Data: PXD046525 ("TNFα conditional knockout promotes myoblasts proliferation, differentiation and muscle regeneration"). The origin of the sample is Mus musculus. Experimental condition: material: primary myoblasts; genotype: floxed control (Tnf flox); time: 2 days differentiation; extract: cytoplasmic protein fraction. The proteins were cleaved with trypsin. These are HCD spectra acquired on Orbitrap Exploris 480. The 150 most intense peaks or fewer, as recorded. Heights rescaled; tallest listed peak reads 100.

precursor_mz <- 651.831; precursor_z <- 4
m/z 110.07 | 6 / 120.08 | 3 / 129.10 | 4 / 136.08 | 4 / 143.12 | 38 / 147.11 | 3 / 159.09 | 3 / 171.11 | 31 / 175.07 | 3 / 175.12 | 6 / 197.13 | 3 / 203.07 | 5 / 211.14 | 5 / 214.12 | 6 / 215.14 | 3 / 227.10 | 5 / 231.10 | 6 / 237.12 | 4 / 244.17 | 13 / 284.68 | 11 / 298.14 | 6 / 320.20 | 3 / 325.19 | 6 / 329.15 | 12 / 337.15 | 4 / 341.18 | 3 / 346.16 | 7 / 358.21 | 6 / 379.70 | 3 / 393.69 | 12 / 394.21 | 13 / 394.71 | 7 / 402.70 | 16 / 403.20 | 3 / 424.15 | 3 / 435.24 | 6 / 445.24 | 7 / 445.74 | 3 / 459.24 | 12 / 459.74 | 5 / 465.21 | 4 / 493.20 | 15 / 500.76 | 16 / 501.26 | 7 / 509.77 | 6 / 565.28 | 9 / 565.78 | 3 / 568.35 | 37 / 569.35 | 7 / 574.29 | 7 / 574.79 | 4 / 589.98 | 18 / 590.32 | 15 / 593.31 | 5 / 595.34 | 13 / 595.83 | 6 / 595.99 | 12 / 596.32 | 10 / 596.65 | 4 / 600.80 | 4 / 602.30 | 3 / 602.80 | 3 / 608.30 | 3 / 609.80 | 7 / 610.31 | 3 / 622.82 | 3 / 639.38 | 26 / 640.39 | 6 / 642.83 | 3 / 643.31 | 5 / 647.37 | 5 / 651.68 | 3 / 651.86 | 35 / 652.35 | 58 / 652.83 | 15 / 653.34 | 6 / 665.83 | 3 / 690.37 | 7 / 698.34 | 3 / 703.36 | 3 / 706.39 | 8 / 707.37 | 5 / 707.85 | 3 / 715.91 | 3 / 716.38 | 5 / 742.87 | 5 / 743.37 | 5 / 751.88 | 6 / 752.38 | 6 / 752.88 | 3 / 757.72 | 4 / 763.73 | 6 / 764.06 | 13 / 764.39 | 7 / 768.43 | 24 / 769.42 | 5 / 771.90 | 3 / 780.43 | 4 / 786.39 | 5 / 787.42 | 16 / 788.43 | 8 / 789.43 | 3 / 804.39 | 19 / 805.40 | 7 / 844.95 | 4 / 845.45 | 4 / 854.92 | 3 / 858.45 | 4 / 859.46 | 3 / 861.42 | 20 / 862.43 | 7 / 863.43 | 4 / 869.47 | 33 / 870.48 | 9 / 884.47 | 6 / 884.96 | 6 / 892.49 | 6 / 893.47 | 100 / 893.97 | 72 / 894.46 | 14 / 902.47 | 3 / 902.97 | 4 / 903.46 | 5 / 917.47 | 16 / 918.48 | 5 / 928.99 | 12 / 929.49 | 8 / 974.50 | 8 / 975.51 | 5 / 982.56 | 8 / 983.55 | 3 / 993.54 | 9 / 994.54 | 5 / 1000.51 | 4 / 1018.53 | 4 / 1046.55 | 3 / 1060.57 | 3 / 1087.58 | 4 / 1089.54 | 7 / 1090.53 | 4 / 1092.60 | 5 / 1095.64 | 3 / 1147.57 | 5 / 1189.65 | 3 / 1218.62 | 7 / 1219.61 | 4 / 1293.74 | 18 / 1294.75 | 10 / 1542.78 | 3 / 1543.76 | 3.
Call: DSLPELQLHFSPGHSTAPPPSPHR (good)
Modifications: none
Monoisotopic mass: 2603.2881 Da
Explained intensity: 11%
Cleavages seen: 10 of 23
From protein: Tight junction-associated protein 1 (Tjap1, Q9DCD5)
Location: 432-455
Species: Mus musculus
Interpreted peaks: immonium H = 110.07, immonium F = 120.08, a2 = 175.07, y1 = 175.12, b2 = 203.07, b3-H2O = 298.14, y7²⁺ = 394.21, y7²⁺ 13C = 394.71, y5 = 593.31, y6 = 690.37, y21³⁺ = 763.73, y21³⁺ 13C = 764.06, y21³⁺ 13C2 = 764.39, y15²⁺ = 786.39, y7 = 787.42, y7 13C = 788.43, y7 13C2 = 789.43, y16²⁺ = 854.92, y8 = 858.45, y8 13C = 859.46, y17-H2O²⁺ = 902.47, y17-H2O²⁺ 13C = 902.97, y17-H2O²⁺ 13C2 = 903.46, y10 = 1046.55, b21-H2O²⁺ = 1089.54
Probably co-isolated: VAPEEHPTLLTEAPLNPK, 3+, precursor 652.69. Ions: y1 = 147.11, b2 = 171.11, y2 = 244.17, y3 = 358.21, y5 = 568.35, y6 = 639.38, y7 = 768.43, y8 = 869.47, y9 = 982.56, b10 = 1087.58, y10 = 1095.64, y12 = 1293.74